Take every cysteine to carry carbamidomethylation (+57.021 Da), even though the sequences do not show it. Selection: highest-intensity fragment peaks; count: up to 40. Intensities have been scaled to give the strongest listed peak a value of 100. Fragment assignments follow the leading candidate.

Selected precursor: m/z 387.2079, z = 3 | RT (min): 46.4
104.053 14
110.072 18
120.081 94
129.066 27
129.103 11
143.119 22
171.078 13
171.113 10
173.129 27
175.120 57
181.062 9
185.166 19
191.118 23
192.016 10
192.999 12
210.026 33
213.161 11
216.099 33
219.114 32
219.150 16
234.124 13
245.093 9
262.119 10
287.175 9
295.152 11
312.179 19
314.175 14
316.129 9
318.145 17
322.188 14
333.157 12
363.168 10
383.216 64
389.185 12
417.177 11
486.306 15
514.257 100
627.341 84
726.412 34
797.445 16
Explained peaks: y1 = 175.120, y2 = 312.179, y3 = 383.216, y4 = 514.257, y5 = 627.341, y5++ = 314.175, y6 = 726.412, y7 = 797.445, b2 = 216.099, b3 = 363.168, y2-NH3 = 295.152, b4-NH3 = 417.177, AV-CO internal = 143.119, AV internal = 171.113, VL-CO internal = 185.166, FA-CO internal = 191.118, VL internal = 213.161, FA internal = 219.114, NF-CO internal = 234.124, NF internal = 262.119, NFA internal = 333.157, imm. M = 104.053, imm. H = 110.072, imm. F = 120.081
Sequence: TNFAVLMAHR
Reliability: 99%
Chemical formula: C51H82N16O13S
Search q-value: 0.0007
Measured neutral mass: 1158.602 Da

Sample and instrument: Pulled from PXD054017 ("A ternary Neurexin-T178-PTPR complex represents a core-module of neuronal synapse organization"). Species listed for the study: Mus musculus and Rattus norvegicus. The digestion used trypsin. Fragmentation was carried out by HCD.